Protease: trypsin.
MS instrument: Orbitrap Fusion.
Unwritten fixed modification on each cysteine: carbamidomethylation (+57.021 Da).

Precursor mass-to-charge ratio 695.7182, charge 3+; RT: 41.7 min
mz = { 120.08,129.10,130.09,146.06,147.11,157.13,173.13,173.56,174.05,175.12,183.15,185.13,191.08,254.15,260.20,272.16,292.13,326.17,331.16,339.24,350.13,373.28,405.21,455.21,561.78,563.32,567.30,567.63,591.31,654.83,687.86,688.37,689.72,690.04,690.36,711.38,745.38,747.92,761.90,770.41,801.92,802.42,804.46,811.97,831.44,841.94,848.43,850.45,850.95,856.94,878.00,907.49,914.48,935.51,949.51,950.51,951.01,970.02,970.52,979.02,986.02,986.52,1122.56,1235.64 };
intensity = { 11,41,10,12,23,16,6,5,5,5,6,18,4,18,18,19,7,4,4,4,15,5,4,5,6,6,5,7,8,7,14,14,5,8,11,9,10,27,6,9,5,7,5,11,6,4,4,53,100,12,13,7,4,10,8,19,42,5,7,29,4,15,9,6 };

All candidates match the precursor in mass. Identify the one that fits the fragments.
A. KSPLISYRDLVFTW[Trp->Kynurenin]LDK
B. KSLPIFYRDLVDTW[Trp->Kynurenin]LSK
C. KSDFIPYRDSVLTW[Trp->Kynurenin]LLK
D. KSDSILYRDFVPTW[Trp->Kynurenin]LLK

C fits best. b and y ions that find a matching peak: 4 for A, 4 for B, 18 for C and 11 for D.

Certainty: very likely, 90%
Peak labels: 120.08 = imm. F, 129.10 = y1-H2O, 130.09 = y1-NH3, 147.11 = y1, 260.20 = y2, 331.16 = b3, 350.13 = int. SDF, 373.28 = y3, 405.21 = int. LTW[Trp->Kynurenin], 561.78 = b9++, 563.32 = a5, 591.31 = b5, 654.83 = b11++, 688.37 = b6, 689.72 = precursor-H2O+++, 690.04 = precursor-NH3+++, 711.38 = b12++, 747.92 = y12++, 761.90 = b13++, 804.46 = y13++, 848.43 = b14-NH3++, 856.94 = b14++, 878.00 = y14++, 935.51 = y15++, 970.02 = b16++, 970.52 = y16-NH3++, 979.02 = y16++, 1122.56 = b9